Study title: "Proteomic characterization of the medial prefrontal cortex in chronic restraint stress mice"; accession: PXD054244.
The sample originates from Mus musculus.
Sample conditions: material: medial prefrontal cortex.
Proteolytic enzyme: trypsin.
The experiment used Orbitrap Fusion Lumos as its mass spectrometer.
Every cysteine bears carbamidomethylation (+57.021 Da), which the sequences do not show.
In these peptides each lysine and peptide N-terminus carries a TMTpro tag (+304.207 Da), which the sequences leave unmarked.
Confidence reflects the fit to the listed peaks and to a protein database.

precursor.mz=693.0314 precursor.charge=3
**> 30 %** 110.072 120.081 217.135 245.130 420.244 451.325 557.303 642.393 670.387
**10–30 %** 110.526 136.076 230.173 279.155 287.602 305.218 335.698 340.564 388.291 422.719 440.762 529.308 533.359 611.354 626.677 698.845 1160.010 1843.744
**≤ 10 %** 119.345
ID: DHIPFFEEFCK
Chance of being right: 0.99
Calculated mass: 2076.0636 Da | Error: +4.2 ppm | Matched intensity: 75% | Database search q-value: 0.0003 | Protein match: Serine incorporator 5 (Serinc5, Q8BHJ6) | Taxon: Mus musculus | Residues whose order the peaks leave open: P4-F9
Ions assigned: 110.072 -> imm H, 120.081 -> imm F, 217.135 -> int(PF-28), 245.130 -> int(PF), 279.155 -> b2(2+), 305.218 -> cleaved tag, 335.698 -> b3(2+), 420.244 -> b1, 451.325 -> y1, 529.308 -> a2, 557.303 -> b2, 611.354 -> y2, 642.393 -> a3, 670.387 -> b3